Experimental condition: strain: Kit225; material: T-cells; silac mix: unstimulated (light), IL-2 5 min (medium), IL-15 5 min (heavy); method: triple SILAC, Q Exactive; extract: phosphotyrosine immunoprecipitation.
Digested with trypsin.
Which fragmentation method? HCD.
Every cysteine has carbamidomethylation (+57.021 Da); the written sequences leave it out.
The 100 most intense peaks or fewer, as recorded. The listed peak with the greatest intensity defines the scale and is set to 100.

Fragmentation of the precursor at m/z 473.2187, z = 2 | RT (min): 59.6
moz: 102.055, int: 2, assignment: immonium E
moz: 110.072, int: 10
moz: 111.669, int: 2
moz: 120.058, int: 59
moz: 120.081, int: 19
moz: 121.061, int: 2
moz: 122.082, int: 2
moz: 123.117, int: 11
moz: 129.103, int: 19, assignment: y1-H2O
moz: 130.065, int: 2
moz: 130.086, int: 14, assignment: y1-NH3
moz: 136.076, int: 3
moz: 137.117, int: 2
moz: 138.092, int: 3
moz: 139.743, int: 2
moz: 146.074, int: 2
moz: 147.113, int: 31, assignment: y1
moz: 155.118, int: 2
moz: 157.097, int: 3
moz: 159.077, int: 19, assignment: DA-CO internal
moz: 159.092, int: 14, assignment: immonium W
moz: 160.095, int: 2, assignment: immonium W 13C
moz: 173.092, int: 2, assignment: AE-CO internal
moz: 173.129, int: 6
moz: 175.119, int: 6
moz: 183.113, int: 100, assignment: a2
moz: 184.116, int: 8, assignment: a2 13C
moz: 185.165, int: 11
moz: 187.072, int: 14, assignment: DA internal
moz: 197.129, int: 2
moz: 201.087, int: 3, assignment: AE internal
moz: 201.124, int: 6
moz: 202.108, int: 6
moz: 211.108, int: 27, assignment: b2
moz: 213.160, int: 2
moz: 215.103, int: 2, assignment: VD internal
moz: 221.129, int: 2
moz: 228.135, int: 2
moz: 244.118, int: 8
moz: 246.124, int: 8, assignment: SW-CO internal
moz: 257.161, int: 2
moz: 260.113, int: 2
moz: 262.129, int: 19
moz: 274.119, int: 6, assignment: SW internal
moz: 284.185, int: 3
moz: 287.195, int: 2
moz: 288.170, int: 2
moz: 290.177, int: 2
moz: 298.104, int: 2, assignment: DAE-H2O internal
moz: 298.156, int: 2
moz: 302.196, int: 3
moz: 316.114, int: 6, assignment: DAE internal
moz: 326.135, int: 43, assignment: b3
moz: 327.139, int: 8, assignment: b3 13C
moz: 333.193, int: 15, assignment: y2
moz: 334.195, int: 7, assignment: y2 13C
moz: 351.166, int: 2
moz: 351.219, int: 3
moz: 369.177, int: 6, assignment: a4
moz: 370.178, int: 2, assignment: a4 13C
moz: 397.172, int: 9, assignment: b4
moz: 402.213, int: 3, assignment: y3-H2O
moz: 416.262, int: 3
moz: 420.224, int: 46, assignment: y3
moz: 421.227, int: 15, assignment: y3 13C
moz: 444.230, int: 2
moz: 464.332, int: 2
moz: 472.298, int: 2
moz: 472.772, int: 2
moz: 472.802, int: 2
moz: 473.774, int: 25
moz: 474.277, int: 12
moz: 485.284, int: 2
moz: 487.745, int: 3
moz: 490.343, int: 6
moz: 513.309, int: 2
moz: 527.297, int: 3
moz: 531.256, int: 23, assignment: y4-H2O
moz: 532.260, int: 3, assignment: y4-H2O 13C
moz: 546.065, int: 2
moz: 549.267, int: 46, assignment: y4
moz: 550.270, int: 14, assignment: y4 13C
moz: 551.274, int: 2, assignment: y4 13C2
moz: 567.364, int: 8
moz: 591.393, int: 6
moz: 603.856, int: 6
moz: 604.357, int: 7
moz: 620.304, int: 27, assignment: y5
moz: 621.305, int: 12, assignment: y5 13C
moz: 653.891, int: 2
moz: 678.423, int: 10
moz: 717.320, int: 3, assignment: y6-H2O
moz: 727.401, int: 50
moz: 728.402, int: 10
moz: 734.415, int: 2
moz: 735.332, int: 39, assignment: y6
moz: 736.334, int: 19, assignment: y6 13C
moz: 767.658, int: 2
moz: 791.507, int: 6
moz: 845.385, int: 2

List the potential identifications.
(-17.03)-QVDAESWK (prob. 99%)

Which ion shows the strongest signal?
m/z 183.113, ion a2, the first 2 residues (QV), charge 1+, minus CO.

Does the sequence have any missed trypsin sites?
Missed cleavages: none.

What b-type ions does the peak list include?
b2, b3 and b4.